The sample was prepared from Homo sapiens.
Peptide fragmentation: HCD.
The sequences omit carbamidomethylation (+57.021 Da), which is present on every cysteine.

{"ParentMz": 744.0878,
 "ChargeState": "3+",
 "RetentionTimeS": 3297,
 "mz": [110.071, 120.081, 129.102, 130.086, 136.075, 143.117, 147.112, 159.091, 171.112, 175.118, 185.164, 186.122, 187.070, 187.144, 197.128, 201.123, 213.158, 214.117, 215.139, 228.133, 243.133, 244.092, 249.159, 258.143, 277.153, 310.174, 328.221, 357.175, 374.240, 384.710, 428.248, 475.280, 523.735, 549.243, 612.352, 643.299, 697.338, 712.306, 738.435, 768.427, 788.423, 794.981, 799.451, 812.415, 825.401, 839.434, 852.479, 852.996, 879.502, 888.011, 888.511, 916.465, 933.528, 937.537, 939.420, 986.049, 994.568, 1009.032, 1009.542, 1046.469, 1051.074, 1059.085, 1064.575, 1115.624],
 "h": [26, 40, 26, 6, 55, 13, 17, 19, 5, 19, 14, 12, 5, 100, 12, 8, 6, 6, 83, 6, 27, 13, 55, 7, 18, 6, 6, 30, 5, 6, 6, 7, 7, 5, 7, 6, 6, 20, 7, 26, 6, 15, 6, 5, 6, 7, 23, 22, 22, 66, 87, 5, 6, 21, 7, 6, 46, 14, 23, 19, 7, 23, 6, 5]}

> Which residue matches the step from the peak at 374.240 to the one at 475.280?
Observed 101.040, residue mass 101.048, matched to threonine (T).

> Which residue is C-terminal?
Lysine (K)

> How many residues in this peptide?
Peptide length = 20 residues.

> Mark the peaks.
imm H	110.071
y1-H2O	129.102
y1-NH3	130.086
y1	147.112
a2	215.139
b2	243.133
y2-NH3	258.143
internal-LTL	328.221
b3	357.175
y3	374.240
y4	475.280
y5	612.352
y13²⁺	738.435
y14²⁺	794.981
y15²⁺	852.479
y16-NH3²⁺	879.502
y16²⁺	888.011
y16²⁺ 13C	888.511
y17²⁺	937.537
y18-NH3²⁺	986.049
y18²⁺	994.568
y19²⁺	1059.085
precursor²⁺	1115.624

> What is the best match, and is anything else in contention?
LENVADLVRPSPLTLHTVQK
Match probability: 99%